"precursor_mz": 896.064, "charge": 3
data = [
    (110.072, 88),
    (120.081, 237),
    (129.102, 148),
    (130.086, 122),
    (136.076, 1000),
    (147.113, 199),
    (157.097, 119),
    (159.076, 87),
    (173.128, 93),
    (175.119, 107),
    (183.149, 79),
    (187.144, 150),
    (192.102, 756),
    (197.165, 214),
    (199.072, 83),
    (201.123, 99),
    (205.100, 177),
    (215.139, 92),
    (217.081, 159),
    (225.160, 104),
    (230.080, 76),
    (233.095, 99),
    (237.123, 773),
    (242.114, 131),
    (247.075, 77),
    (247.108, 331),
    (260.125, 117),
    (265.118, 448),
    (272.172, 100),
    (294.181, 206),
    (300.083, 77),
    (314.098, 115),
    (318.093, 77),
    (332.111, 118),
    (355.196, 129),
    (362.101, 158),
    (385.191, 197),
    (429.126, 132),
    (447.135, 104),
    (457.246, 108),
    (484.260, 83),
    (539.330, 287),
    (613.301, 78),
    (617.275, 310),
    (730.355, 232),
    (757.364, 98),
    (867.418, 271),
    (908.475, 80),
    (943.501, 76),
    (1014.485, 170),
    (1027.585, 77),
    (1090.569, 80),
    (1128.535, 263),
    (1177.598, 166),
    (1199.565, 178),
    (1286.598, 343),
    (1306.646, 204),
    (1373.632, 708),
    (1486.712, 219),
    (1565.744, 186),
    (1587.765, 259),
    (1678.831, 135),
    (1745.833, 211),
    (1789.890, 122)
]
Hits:
1) YTMDDSEVSATLSSANFHLC[+57.0215]YFK | secure, 99%
Intensity explained: 71% | Protein match: Mitochondrial import receptor subunit TOM40 homolog 1 (LOC118280699, A0A2H1WBQ1) | Residues: 208-230 | Precursor neutral mass: 2685.170 Da
Ion assignments:
m/z 110.07: immonium H
m/z 120.08: immonium F
m/z 129.10: y_1-H2O
m/z 130.09: y_1-NH3
m/z 136.08: immonium Y
m/z 147.11: y_1
m/z 159.08: int. SA
m/z 173.13: int. LS-CO
m/z 187.14: int. TL-CO
m/z 199.07: int. SE-H2O
m/z 201.12: int. LS
m/z 205.10: int. TM-CO
m/z 215.14: int. TL
m/z 217.08: int. SE
m/z 233.10: int. TM
m/z 237.12: a_2
m/z 242.11: int. SAT-H2O
m/z 247.08: int. MD
m/z 247.11: b_2-H2O
m/z 260.13: int. SAT
m/z 265.12: b_2
m/z 294.18: y_2
m/z 300.08: int. DDS-H2O
m/z 314.10: int. DSE-H2O
m/z 318.09: int. DDS
m/z 332.11: int. DSE
m/z 362.10: int. MDD
m/z 447.14: int. DDSE
m/z 457.25: y_3
m/z 617.28: y_4
m/z 730.36: y_5
m/z 867.42: y_6
m/z 1014.49: y_7
m/z 1128.54: y_8
m/z 1199.57: y_9
m/z 1286.60: y_10
m/z 1373.63: y_11
m/z 1486.71: y_12
m/z 1587.77: y_13
m/z 1745.83: y_15

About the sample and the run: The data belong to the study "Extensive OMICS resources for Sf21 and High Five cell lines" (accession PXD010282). The study's record names Spodoptera frugiperda and Trichoplusia ni. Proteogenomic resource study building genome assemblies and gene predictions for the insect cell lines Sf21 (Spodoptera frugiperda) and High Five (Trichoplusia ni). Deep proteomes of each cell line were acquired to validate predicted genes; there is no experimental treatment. The sample: strain: Sf21; material: cells; extract: tryptic peptides, high pH reversed-phase prefractionated; method: MaxQuant Andromeda peak list, HCD FTMS. Proteins were cut into peptides with trypsin. The peak lists were processed by MaxQuant, which moves fragments of known charge to their 1+ m/z.